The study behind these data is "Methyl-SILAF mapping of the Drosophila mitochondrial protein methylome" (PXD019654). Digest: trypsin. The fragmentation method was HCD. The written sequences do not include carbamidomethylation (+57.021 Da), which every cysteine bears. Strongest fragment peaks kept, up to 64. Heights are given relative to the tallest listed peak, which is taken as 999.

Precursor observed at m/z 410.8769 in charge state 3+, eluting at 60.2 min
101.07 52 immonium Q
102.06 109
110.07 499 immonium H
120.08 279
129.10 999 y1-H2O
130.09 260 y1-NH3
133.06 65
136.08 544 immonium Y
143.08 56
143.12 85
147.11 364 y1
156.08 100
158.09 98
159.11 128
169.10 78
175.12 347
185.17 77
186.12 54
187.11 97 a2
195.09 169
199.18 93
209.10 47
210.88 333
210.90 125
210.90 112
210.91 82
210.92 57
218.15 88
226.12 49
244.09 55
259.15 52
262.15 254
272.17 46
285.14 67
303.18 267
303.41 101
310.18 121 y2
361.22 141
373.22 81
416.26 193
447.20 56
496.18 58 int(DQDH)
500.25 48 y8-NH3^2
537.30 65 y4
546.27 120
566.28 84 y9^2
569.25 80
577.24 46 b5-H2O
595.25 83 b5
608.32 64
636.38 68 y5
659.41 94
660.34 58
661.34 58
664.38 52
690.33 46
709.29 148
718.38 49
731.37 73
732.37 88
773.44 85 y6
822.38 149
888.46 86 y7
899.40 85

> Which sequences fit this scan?
* VDQDHVNLYK, 99%

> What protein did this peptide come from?
IP04554p (Q4QPU9), residues 58 to 67; it is shared, with other genes numbering 1.